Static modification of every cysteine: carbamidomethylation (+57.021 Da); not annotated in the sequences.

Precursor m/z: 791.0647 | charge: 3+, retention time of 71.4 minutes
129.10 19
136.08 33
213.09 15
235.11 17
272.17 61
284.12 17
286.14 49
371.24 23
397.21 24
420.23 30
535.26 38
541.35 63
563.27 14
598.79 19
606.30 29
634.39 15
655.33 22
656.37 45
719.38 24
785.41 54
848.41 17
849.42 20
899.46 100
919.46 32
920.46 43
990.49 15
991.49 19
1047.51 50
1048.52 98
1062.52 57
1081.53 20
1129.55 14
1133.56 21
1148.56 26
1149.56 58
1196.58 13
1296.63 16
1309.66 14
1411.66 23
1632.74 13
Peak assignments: 136.08 = Imm-Y | 213.09 = internal PD | 235.11 = internal AY | 272.17 = y2 | 284.12 = internal PDA | 286.14 = internal DGL | 371.24 = y3 | 397.21 = b4 | 541.35 = y5 | 655.33 = b13^2+ | 656.37 = y6 | 785.41 = y7 | 899.46 = y8 | 1062.52 = y9 | 1129.55 = y21^2+ | 1133.56 = y10 | 1309.66 = b13 | 1632.74 = y15
Likeliest peptide: IPDALKTPTGDEAYNEDGLVPR
Assignment confidence: 99%
Could also be: none in contention
Calculated monoisotopic mass: 2370.1703 Da
Precursor error: +0.8 ppm
Backbone bonds with an ion: 11 of 21
Precursor neutral mass: 2370.172 Da
Residues the ladder does not order: P2-A4, L5-T7, P8-E12, G18-L19, P21-R22

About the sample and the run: Sample species: Lathyrus oleraceus. Conditions of this sample: material: chloroplast membrane fraction; extract: sucrose gradient membrane fraction, in-gel tryptic digest. Cleaved with trypsin. MS used: Orbitrap Eclipse.